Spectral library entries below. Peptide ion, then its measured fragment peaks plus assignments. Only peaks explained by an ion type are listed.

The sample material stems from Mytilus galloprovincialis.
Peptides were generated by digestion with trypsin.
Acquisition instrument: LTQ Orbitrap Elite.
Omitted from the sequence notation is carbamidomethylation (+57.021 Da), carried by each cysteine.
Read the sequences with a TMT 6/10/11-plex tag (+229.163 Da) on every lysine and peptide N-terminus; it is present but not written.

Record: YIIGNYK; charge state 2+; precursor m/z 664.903
136.0757; 7 immonium Y
230.1702; 100 tag ion
365.2391; 29 a1
376.2758; 25 y1
393.2339; 55 b1
478.3240; 12 a2
506.3181; 42 b2
539.3398; 13 y2
591.4078; 2 a3
619.4025; 16 b3
653.3818; 9 y3
676.4223; 9 b4
710.4034; 39 y4
790.4688; 19 b5
823.4886; 41 y5
925.5314; 5 a6
936.5709; 27 y6
953.5238; 5 b6
Estimated probability: 99%

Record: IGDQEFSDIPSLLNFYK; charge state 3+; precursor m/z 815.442
120.0804; 15 immonium F
230.1699; 11 tag ion
376.2771; 8 y1
515.3014; 12 b3
539.3358; 24 y2
643.3619; 21 b4
686.4097; 8 y3
772.4039; 39 b5
800.4489; 28 y4
1121.5248; 100 b8
1400.7029; 13 b11-H2O
Estimated probability: 99%

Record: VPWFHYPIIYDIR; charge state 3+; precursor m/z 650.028
110.0713; 100 immonium H
120.0807; 19 immonium F
136.0755; 11 immonium Y
175.1188; 10 y1
183.1488; 17 int(PI-CO)
211.1440; 12 int(PI)
230.1698; 11 tag ion
256.1451; 4 int(PW-CO)
271.1769; 5 y2-NH3
284.1389; 8 int(PW)
288.2027; 51 y2
301.2437; 14 a1
324.2290; 4 int(PII)
329.2386; 47 b1
392.1830; 4 int(IYD)
426.2917; 3 b2
431.2073; 5 int(PWF)
487.2936; 3 int(YPII)
549.2695; 4 y4-NH3
566.2920; 5 y4
584.3765; 12 a3
602.3186; 6 int(PIIYD)
612.3705; 48 b3
679.3792; 5 y5
731.4435; 34 a4
759.4393; 74 b4
792.4631; 9 y6
889.5151; 68 y7
1052.5774; 19 y8
Estimated probability: 99%

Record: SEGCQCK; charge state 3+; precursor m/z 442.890
101.0712; 16 immonium Q
133.0434; 37 immonium C(cam)
230.1708; 50 tag ion
289.2078; 7 a1
317.2033; 17 b1
376.2766; 100 y1
418.2526; 15 a2
428.2339; 4 b2-H2O
446.2463; 63 b2
475.2726; 9 a3
485.2558; 10 b3-H2O
503.2670; 86 b3
536.3080; 71 y2
635.3031; 30 a4
647.3392; 53 y3-NH3
663.2991; 19 b4
Estimated probability: 98%

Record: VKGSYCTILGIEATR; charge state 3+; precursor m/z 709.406
175.1192; 22 y1
230.1702; 100 tag ion
259.1404; 9 y2-NH3
301.2446; 17 a1
347.2047; 15 y3
646.3524; 57 y6
759.4382; 76 y7
872.5212; 31 y8
973.5684; 26 y9
1133.5996; 13 y10
1296.6628; 19 y11
1440.7089; 44 y13
Estimated probability: 99%

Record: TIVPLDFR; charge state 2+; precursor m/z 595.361
120.0811; 15 immonium F
158.0926; 9 y1-NH3
175.1192; 23 y1
230.1706; 17 tag ion
303.2242; 4 a1
305.1606; 10 y2-NH3
322.1879; 100 y2
326.1721; 11 int(PLD)
331.2183; 21 b1
416.3076; 8 a2
420.1865; 5 y3-NH3
444.3020; 34 b2
515.3765; 6 a3
543.3716; 45 b3
630.3281; 5 y5-NH3
647.3522; 12 y5
746.4182; 7 y6
859.4972; 8 y7
868.5367; 23 b6
Estimated probability: 99%